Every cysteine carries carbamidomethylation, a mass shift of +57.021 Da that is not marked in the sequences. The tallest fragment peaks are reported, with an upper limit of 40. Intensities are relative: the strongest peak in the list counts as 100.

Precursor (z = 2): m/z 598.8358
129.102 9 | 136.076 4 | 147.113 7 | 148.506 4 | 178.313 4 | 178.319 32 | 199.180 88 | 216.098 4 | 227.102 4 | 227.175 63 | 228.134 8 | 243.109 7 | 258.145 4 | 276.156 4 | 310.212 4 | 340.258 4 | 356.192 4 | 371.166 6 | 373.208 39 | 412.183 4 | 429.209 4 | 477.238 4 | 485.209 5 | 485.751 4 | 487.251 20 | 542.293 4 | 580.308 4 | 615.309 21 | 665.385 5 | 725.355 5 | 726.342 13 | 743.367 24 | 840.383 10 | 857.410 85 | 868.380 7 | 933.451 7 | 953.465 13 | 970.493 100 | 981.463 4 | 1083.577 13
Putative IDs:
- LLLNQQNPEK (0.99)
Precursor mass error: +0.8 ppm | Explained intensity: 88% | Backbone bonds with an ion: 9 of 9 | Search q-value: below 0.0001
Fragment assignments:
147.113: y1
276.156: y2
373.208: y3
487.251: y4
615.309: y5
743.367: y6
857.410: y7
429.209: y7++
970.493: y8
485.751: y8++
1083.577: y9
542.293: y9++
227.175: b2
340.258: b3
129.102: y1-H2O
258.145: y2-H2O
725.355: y6-H2O
726.342: y6-NH3
840.383: y7-NH3
953.465: y8-NH3
477.238: y8-NH3++
199.180: a2
227.102: internal PE
228.134: internal LN
243.109: internal NQ
356.192: internal LNQ
371.166: internal NQQ
485.209: internal NQQN

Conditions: The sample: organism: Homo sapiens; method: Orbitrap Fusion Lumos, trypsin digest, EThcD. Digested with trypsin. The method of fragmentation was HCD.